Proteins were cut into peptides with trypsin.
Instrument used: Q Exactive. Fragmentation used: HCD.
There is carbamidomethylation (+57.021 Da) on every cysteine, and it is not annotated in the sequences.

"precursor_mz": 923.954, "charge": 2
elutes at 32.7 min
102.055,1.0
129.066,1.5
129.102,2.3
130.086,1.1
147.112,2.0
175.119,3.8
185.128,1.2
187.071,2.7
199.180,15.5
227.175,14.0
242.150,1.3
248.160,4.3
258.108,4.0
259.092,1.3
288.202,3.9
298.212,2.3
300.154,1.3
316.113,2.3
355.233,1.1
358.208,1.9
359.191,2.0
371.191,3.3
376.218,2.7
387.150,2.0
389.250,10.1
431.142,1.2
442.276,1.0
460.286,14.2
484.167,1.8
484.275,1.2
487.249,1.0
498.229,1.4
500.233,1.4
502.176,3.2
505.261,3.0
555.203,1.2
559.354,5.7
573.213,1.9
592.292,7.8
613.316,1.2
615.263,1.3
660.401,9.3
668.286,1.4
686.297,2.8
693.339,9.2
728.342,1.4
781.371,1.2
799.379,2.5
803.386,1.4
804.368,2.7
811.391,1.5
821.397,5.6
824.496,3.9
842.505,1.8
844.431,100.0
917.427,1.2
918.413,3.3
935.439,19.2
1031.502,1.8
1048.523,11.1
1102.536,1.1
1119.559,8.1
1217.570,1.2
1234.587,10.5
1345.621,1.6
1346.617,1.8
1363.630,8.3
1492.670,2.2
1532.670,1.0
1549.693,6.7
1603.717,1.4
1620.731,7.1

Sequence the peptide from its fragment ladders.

Precursor m/z 923.954, charge 2+, neutral mass 1845.893 Da.

Series: y; read from: C-terminus; start: water plus a proton (19.018):
y1 147.112: +128.094 = K
y2 248.160: +101.048 = T
y3 376.218: +128.058 = Q
y4 505.261: +129.043 = E
y5 592.292: +87.031 = S
y6 693.339: +101.047 = T
y7 821.397: +128.058 = Q
y8 935.439: +114.042 = N
y9 1048.523: +113.084 = L/I
y10 1119.559: +71.036 = A
y11 1234.587: +115.028 = D
y12 1363.630: +129.043 = E
y13 1492.670: +129.040 = E
y14 1549.693: +57.023 = G
y15 1620.731: +71.038 = A
Final y -> MH+: 226.17 = a mass that would fit L/I + L/I

Reading the b ions from the N-terminus, with a proton (1.007) as the start:
b2 227.175: +226.168 = a mass that would fit L/I + L/I
b3 298.212: +71.037 = A
b4 355.233: +57.021 = G
b5 484.275: +129.042 = E
b6 613.316: +129.041 = E
b7 728.342: +115.026 = D
b8 799.379: +71.037 = A

Together the steps give <226.168>AGEEDALNQTSEQTK, with each open stretch written as its mass. L is written for L/I.

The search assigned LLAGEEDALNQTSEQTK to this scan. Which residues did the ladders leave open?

LL accounts for the 226.168 gap (calc. 226.168).
Whole peptide: calculated 1845.896 Da, measured 1845.893.

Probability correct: 99%
Fragment assignments: imm(E) at 102.055; internal-AG at 129.066; y1-18 at 129.102; y1-17 at 130.086; y1 at 147.112; internal-LA at 185.128; internal-GE at 187.071; a2 at 199.180; b2 at 227.175; internal-LAG at 242.150; y2 at 248.160; internal-EQ at 258.108; internal-EE at 259.092; b3 at 298.212; internal-DAL at 300.154; internal-GEE at 316.113; b4 at 355.233; y3-18 at 358.208; y3-17 at 359.191; internal-LAGE at 371.191; y3 at 376.218; internal-AGEE at 387.150; internal-GEED at 431.142; b5 at 484.275; y4-18 at 487.249; y4 at 505.261; y5 at 592.292; b6 at 613.316; y6 at 693.339; b7 at 728.342; b8-18 at 781.371; b8 at 799.379; y7-18 at 803.386; y7-17 at 804.368; y7 at 821.397; y8-18 at 917.427; y8-17 at 918.413; y8 at 935.439; y9-17 at 1031.502; y9 at 1048.523; y10-17 at 1102.536; y10 at 1119.559; y11-17 at 1217.570; y11 at 1234.587; y12-18 at 1345.621; y12-18 M+1 at 1346.617; y12 at 1363.630; y13 at 1492.670; y14-17 at 1532.670; y14 at 1549.693; y15-17 at 1603.717; y15 at 1620.731